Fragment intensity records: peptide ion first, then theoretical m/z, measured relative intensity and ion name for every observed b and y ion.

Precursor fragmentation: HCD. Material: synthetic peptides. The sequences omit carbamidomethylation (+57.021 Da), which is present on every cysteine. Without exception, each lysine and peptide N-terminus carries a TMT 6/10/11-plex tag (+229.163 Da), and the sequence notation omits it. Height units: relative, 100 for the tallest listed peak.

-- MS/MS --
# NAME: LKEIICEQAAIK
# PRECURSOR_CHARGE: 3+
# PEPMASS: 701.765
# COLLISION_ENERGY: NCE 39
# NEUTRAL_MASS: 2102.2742
1344.796	1 [b7];
1161.650	3 [y8];
1055.723	4 [b5];
1048.566	7 [y7];
942.639	6 [b4];
888.535	5 [y6];
881.021	2 [y11++];
864.510	1 [b11++];
829.555	7 [b3];
807.968	6 [b10++];
772.450	13 [b9++];
759.493	9 [y5];
736.931	27 [b8++];
700.512	3 [b2];
672.902	25 [b7++];
631.434	31 [y4];
608.380	23 [b6++];
560.397	38 [y3];
528.365	33 [b5++];
489.360	36 [y2];
471.823	66 [b4++];
415.281	100 [b3++];
376.276	70 [y1];
350.760	7 [b2++];
343.254	9 [b1]

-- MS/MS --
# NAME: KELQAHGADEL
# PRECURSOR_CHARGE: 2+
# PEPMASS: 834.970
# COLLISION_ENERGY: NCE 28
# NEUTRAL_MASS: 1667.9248
1165.709	4 [b6];
1082.511	2 [y10];
1028.651	18 [b5];
957.613	13 [b4];
953.469	3 [y9];
840.385	3 [y8];
829.555	7 [b3];
769.422	66 [b10++];
716.471	6 [b2];
712.326	10 [y7];
704.901	100 [b9++];
647.388	34 [b8++];
641.289	18 [y6];
611.869	28 [b7++];
587.428	5 [b1];
583.358	63 [b6++];
514.829	13 [b5++];
504.230	2 [y5]

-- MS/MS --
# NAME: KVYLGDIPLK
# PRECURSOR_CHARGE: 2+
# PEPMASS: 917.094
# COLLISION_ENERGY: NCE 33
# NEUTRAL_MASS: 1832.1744
1457.913	6 [b9];
1344.829	2 [b8];
1247.776	39 [b7];
1246.761	14 [y9];
1147.692	13 [y8];
1134.692	86 [b6];
1019.665	5 [b5];
984.629	9 [y7];
962.644	13 [b4];
871.545	20 [y6];
849.560	17 [b3];
814.524	5 [y5];
729.460	3 [b9++];
699.497	75 [y4];
686.497	23 [b2];
672.918	6 [b8++];
624.392	11 [b7++];
587.428	51 [b1];
586.413	100 [y3];
567.850	17 [b6++];
489.360	3 [y2];
376.276	44 [y1]

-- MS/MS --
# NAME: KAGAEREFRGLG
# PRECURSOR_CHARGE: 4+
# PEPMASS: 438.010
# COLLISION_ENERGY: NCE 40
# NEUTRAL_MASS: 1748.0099
678.357	74 [y6];
674.393	14 [b8++];
581.802	40 [y11++];
549.314	100 [y5];
546.283	21 [y10++];
517.773	7 [y9++];
501.965	8 [b9+++];
458.287	84 [b5++];
449.931	39 [b8+++];
417.733	37 [y7++];
402.246	23 [y4];
400.908	29 [b7+++];
393.766	93 [b4++];
358.247	80 [b3++];
357.894	29 [b6+++];
329.736	16 [b2++];
294.218	21 [b1++];
189.123	15 [y2]

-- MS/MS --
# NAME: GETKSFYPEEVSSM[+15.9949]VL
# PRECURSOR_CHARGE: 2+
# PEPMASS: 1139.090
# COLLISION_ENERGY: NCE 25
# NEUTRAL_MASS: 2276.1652
1725.910	4 [b11];
1626.842	2 [b10];
1497.799	3 [b9];
1271.704	32 [b7];
1169.539	5 [y10];
1108.640	11 [b6];
1073.543	100 [b15++];
1024.008	61 [b14++];
1006.476	22 [y9];
961.572	3 [b5];
950.491	25 [b13++];
906.975	29 [b12++];
874.540	6 [b4];
863.459	47 [b11++];
813.924	25 [b10++];
780.381	3 [y7];
749.403	9 [b9++];
651.338	3 [y6];
552.270	4 [y5];
517.282	1 [b3];
465.238	3 [y4];
416.234	4 [b2];
378.206	5 [y3]

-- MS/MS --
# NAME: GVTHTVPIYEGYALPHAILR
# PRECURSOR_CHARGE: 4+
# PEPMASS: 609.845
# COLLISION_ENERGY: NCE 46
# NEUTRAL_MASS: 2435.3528
1402.748	4 [y12];
1239.684	5 [y11];
1110.642	10 [y10];
1053.620	3 [y9];
890.557	10 [y8];
824.483	10 [b6];
819.520	10 [y7];
725.414	15 [b5];
706.436	67 [y6];
692.377	1 [b11++];
624.367	21 [b4];
609.383	16 [y5];
599.345	1 [b9++];
517.813	6 [b8++];
487.308	100 [b3];
472.324	31 [y4];
461.271	7 [b7++];
412.745	11 [b6++];
401.287	11 [y3];
386.260	42 [b2];
363.211	41 [b5++];
353.722	8 [y6++];
312.687	51 [b4++];
305.195	18 [y5++];
288.203	7 [y2];
287.192	12 [b1];
175.119	26 [y1]